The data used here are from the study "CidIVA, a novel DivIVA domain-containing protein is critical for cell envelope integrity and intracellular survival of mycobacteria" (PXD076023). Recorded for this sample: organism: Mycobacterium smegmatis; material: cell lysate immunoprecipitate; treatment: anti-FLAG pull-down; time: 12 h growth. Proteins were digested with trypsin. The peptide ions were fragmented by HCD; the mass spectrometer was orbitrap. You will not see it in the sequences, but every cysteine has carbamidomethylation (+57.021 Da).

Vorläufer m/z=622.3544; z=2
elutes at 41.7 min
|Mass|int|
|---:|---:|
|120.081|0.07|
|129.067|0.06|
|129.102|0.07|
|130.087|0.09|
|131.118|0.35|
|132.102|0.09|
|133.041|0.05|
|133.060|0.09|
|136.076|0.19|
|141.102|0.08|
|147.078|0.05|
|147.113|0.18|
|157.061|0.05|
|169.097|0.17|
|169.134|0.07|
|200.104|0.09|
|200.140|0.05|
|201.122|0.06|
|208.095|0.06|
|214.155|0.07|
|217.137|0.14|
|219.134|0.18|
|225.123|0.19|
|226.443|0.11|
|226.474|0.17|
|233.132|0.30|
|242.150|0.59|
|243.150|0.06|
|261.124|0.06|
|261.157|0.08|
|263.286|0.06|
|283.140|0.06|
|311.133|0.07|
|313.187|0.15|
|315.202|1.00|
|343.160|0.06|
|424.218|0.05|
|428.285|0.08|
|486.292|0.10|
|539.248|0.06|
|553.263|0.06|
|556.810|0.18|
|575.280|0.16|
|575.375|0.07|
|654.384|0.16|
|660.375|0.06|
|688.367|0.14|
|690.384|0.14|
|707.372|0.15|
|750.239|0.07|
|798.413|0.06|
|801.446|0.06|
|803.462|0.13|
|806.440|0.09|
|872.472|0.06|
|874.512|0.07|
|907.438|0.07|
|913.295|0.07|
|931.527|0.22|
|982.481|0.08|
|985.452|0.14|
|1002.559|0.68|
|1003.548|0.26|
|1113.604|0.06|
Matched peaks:
147.11  y1 +K
315.20  y3 +PA
428.29  y4 +I
690.38  y6 +DF
803.46  y7 +L
874.51  y8 +A
931.53  y9 +G
1002.56  y10 +A
242.15  b2 +IQ
313.19  b3 +A
129.10  y1-H2O
130.09  y1-NH3
200.14  y2-H2O
201.12  y2-NH3
1113.60  y11-NH3
556.81  y11-H2O++
225.12  b2-NH3
424.22  b5-NH3
798.41  b8-H2O
214.16  a2
129.07  internal AG
141.10  internal PA-CO
169.10  internal PA
200.10  internal QA
261.16  internal FI
120.08  imm(F)
Rank 1: IQAGALDFIPAK (very strong, 99%)
Theoretical neutral mass: 1242.6972 Da
Precursor mass error: -2.4 ppm
Cleavages seen: 8 of 11
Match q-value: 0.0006
Measured neutral mass: 1242.694 Da
Residues whose order the peaks leave open: I1-Q2, D7-F8, P10-A11